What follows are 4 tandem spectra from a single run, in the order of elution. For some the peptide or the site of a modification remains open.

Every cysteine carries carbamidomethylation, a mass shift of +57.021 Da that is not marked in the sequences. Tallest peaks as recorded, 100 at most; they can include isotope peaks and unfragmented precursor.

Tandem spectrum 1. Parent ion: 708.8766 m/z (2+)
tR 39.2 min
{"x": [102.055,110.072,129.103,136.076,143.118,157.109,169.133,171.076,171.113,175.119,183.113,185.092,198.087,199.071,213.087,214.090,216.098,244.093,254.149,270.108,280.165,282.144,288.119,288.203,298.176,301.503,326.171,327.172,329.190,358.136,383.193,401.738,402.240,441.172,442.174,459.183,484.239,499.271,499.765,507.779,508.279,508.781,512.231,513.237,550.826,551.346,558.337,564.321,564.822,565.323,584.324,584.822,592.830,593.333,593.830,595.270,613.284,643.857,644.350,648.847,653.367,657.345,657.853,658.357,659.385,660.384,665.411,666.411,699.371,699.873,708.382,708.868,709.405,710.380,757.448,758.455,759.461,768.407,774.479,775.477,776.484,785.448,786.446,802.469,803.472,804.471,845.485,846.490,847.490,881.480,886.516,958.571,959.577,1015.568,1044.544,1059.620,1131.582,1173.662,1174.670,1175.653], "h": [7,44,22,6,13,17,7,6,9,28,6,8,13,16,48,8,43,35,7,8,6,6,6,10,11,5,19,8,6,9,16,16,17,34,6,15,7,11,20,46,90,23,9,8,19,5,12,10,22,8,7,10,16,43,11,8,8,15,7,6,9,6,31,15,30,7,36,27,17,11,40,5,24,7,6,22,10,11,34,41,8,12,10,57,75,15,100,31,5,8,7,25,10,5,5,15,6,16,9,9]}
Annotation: 110.072: imm(H); 175.119: y(1)+; 157.109: y(1)-H2O+; 143.118: a(2)+; 768.407: y(6)+; 288.203: y(2)+; 171.113: b(2)+; 653.367: y(5)+; 881.480: y(7)+; 254.149: b(3)-H2O+; 102.055: imm(E); 136.076: imm(Y); 1044.544: y(8)+
Sequences that fit:
1. LGTTYLDVHELR (0.50)
2. LGNSYLDVHELR selected as M+1 (0.05)
Different peptides fit this precursor.

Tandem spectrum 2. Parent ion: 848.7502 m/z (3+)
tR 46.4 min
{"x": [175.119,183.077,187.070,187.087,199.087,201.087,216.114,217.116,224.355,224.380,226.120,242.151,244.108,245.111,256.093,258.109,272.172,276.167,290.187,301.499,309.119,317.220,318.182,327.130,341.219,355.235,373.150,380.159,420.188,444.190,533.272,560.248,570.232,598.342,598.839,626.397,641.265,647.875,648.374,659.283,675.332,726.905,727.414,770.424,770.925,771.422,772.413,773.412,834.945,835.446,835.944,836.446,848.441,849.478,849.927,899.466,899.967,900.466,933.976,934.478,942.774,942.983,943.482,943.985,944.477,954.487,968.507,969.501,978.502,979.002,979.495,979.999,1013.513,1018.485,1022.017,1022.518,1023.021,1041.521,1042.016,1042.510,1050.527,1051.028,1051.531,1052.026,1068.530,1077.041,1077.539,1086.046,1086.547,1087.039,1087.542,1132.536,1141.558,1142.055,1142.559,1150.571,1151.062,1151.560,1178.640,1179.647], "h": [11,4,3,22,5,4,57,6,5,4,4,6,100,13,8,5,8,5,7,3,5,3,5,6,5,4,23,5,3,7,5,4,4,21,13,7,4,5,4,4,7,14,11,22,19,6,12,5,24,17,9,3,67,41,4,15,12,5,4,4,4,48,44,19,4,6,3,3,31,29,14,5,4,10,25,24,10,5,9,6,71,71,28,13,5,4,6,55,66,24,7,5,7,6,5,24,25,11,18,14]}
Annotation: nothing assigned
Sequences that fit: no peptide assigned

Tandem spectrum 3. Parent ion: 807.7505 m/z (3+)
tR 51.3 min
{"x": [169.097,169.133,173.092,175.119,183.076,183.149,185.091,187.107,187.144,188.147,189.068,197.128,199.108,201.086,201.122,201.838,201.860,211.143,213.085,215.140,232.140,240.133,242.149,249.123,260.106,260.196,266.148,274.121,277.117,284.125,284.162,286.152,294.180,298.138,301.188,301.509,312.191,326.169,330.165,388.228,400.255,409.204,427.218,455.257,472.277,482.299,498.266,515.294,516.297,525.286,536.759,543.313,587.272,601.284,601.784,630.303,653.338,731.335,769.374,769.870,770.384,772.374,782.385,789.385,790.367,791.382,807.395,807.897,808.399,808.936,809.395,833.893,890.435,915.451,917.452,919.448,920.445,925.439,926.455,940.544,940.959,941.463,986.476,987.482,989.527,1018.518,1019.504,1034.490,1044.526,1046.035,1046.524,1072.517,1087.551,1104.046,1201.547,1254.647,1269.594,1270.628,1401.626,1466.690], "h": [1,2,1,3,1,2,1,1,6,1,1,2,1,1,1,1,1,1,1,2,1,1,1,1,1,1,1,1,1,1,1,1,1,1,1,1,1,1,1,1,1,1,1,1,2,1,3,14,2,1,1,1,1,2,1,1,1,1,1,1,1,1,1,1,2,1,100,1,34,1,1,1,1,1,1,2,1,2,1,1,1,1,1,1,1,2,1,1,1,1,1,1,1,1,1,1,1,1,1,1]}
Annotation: nothing assigned
Sequences that fit: none found

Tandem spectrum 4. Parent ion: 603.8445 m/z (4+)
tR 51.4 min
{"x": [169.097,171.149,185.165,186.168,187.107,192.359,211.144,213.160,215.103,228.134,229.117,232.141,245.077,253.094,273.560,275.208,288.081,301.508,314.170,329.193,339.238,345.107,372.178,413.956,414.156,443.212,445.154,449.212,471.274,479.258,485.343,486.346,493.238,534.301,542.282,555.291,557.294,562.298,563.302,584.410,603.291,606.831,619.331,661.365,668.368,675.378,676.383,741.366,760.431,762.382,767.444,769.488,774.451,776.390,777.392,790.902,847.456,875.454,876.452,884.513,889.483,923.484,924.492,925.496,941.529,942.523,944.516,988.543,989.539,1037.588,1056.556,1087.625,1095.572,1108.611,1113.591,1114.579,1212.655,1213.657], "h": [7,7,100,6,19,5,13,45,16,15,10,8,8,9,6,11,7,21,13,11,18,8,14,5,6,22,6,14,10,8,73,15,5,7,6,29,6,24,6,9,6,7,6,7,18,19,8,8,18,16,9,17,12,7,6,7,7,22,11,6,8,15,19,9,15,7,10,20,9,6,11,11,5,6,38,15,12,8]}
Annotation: nothing assigned
Sequences that fit: no reliable match

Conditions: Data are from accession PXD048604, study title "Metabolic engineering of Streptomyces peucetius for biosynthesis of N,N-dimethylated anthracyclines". The analysed material came from Streptomyces peucetius subsp. caesius. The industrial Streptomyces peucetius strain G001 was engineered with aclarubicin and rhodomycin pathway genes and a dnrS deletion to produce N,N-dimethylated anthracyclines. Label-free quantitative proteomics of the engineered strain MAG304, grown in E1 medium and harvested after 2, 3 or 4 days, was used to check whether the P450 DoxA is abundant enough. enzyme=trypsin. MS/MS on Q Exactive HF, fragmentation by HCD.